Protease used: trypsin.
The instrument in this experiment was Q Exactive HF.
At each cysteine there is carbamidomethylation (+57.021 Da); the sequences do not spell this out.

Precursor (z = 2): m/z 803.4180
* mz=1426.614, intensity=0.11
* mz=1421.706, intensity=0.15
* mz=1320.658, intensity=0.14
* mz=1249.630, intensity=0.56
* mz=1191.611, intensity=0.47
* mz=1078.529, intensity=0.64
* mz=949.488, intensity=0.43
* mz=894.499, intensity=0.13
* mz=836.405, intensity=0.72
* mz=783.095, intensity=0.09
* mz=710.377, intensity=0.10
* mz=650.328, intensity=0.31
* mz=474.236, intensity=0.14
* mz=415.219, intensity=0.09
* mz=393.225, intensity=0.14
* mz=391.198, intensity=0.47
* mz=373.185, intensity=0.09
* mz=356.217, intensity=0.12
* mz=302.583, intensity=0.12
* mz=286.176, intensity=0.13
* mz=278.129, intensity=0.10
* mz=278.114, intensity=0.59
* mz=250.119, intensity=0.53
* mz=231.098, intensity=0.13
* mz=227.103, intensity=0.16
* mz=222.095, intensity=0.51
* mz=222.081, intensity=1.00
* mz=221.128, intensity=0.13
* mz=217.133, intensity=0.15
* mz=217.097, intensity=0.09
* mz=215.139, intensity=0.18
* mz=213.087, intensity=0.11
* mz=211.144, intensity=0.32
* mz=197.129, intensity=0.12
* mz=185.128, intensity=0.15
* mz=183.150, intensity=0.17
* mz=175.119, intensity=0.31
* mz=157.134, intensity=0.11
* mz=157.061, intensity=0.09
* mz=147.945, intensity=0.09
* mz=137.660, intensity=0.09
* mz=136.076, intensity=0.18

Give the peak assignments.
* 157.13 = a2
* 175.12 = y1
* 185.13 = b2
* 286.18 = b3
* 356.22 = int. LEL
* 393.23 = y3
* 415.22 = b4
* 650.33 = y5
* 836.41 = y6
* 949.49 = y7
* 1078.53 = y8
* 1191.61 = y9
* 1320.66 = y10
* 1421.71 = y11

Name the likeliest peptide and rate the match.
IATELELWQEAFR (99%)

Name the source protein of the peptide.
Eukaryotic translation initiation factor 3 subunit A (KK1_010021, A0A151TUQ6), residues 240 to 252.

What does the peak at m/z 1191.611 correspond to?
m/z 1191.611 is due to y9, that is, the last 9 residues (LELWQEAFR), charge 1+.